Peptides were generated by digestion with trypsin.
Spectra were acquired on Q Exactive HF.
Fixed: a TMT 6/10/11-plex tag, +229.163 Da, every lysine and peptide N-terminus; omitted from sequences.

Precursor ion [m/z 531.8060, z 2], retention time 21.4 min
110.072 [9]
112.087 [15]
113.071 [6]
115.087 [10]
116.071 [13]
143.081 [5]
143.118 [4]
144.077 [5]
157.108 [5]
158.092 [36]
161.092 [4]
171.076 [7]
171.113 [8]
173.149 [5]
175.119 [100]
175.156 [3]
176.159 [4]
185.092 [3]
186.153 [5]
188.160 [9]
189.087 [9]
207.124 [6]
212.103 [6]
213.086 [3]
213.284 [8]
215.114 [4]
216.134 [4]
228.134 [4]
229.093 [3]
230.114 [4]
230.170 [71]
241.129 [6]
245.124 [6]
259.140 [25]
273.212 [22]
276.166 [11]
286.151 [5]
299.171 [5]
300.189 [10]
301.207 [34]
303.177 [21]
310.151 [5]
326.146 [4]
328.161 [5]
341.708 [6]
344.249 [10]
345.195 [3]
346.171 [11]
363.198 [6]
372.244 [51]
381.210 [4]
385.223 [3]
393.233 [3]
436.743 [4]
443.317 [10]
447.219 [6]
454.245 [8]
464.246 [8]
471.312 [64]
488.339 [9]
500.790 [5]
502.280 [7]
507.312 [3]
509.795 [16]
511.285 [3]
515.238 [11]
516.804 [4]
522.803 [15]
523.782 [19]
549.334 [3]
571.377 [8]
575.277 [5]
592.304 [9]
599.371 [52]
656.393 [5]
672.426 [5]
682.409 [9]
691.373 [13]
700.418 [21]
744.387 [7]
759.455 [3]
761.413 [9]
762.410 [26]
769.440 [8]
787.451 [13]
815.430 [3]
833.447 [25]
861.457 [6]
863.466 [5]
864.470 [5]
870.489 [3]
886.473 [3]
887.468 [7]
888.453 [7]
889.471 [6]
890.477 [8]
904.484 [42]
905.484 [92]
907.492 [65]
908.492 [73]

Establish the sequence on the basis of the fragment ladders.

Precursor m/z = 531.8060, charge = 2+, neutral mass = 1061.597 Da.

From the C-terminus, the y series, with water plus one proton (19.018) as its origin:
y1 175.119: +156.101 = R
y2 276.166: +101.047 = T
y3 363.198: +87.032 = S
y4 464.246: +101.048 = T
y5 592.304: +128.058 = Q
y6 691.373: +99.069 = V
y7 762.410: +71.037 = A
Remaining mass between the last y ion and MH+: 300.19 = A with the terminal +229.16

b ions read from the N-terminal end; the starting point is a proton (1.007):
b1 301.207: +300.200 = A with the terminal +229.16
b2 372.244: +71.037 = A
b3 471.312: +99.068 = V
b4 599.371: +128.059 = Q
b5 700.418: +101.047 = T
b6 787.451: +87.033 = S
Between the last b ion and the whole peptide (MH+ - H2O): 257.14 = a gap that could be R + T

AAVQTSTR matches; calculated mass 1061.603 Da.

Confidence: 99%
Annotation:
R-NH3 immonium: 112.087
int AV-CO: 143.118
y1-H2O: 157.108
y1-NH3: 158.092
int TS-CO: 161.092
int TS-H2O: 171.076
int AV: 171.113
y1: 175.119
int TS: 189.087
int QT-H2O: 212.103
int VQ: 228.134
int QT: 230.114
intact tag: 230.170
y2-NH3: 259.140
a1: 273.212
y2: 276.166
int AVQ: 299.171
b1: 301.207
a2: 344.249
y3-NH3: 346.171
y3: 363.198
b2: 372.244
a3: 443.317
y4-NH3: 447.219
y4: 464.246
b3: 471.312
precursor-H2O²⁺: 522.803
a4: 571.377
y5-NH3: 575.277
y5: 592.304
b4: 599.371
a5: 672.426
b5-H2O: 682.409
y6: 691.373
b5: 700.418
a6: 759.455
y7: 762.410
b6-H2O: 769.440
b6: 787.451
b7-H2O: 870.489